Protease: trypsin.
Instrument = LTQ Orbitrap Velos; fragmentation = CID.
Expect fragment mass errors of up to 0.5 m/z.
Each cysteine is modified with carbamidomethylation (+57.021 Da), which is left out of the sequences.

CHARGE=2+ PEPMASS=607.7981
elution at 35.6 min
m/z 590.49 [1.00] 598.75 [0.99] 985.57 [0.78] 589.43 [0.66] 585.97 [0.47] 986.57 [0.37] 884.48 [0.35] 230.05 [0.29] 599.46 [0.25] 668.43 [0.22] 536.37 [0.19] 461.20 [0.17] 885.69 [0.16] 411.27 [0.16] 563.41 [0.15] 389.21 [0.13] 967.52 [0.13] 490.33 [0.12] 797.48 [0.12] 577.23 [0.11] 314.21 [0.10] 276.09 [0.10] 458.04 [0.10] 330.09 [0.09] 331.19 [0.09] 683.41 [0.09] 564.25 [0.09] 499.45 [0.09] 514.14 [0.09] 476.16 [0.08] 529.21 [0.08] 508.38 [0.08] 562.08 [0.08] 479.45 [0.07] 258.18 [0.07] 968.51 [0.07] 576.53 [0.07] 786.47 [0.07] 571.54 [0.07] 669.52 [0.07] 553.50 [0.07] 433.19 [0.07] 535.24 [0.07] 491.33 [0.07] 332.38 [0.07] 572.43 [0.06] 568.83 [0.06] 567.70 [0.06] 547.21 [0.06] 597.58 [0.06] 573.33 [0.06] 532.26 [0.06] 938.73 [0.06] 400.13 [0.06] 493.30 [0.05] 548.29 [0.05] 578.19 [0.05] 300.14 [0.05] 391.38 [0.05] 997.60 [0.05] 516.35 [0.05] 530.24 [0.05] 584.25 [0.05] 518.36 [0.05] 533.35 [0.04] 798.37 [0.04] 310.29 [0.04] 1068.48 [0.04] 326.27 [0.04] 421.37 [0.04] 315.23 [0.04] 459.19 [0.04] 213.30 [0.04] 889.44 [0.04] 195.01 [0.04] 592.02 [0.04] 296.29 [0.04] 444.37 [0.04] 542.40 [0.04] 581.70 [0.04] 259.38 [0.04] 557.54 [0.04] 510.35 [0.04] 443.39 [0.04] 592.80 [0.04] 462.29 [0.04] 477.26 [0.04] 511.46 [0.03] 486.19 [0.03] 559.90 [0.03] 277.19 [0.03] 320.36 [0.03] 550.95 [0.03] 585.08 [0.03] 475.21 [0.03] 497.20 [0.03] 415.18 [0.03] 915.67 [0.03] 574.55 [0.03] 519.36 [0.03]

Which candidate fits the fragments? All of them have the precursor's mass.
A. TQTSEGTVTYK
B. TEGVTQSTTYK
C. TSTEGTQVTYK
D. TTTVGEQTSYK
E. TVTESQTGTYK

Choice A (TQTSEGTVTYK). Matched ions (b and y): 13 for A, 7 for B, 8 for C, 4 for D and 6 for E.

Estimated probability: 99%
Peak annotations: 598.75: precursor-H2O 2+; 985.57: y9; 986.57: y9 M+1; 884.48: y8; 230.05: b2; 668.43: y6; 411.27: y3; 967.52: y9-H2O; 797.48: y7; 314.21: b3-NH3; 331.19: b3; 529.21: b5-H2O; 786.47: b8-H2O; 669.52: y6 M+1; 547.21: b5; 400.13: b4-H2O; 798.37: y7 M+1; 310.29: y2; 1068.48: b10; 510.35: y4